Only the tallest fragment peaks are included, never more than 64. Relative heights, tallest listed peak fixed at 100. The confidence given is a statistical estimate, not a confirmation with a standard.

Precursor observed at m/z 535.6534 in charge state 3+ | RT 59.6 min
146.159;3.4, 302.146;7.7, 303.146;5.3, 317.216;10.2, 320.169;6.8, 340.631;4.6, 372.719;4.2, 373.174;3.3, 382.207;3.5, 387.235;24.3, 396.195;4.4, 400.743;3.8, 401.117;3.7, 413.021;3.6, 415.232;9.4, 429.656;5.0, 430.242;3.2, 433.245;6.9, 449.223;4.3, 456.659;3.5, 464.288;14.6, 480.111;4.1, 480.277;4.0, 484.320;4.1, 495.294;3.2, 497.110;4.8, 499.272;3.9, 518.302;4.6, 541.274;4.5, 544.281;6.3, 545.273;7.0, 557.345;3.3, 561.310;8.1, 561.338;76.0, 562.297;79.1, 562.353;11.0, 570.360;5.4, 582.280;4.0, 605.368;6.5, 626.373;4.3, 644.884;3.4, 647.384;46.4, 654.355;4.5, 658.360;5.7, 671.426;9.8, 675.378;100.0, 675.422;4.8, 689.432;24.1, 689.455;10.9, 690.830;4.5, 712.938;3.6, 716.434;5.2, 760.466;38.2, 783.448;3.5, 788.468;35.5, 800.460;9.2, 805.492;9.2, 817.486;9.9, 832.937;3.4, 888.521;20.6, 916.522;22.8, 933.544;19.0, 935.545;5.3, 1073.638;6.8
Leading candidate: YRLELIQKPFGLK, probability 99%
Molecular formula: C77H125N19O18
Calculated monoisotopic mass: 1603.9450 Da
Error: -4.1 ppm
Cleavages seen: 8 of 12
Peak labels:
ion	m/z
int(PFG)	302.146
b2-NH3	303.146
y3	317.216
b2	320.169
y7-NH3++	400.743
int(PFGL)	415.232
int(KPFG)	430.242
y4	464.288
b4-H2O	544.281
b4-NH3	545.273
y5	561.338
b4	562.297
b10++	644.884
a5	647.384
b5-NH3	658.360
b5	675.378
y6	689.432
y12-NH3++	712.938
a6	760.466
b6	788.468
y7-NH3	800.460
y7	817.486
a7	888.521
b7	916.522

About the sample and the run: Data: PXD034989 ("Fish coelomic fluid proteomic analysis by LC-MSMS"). Digestion of the proteins employed trypsin. The measurements were made on timsTOF Pro.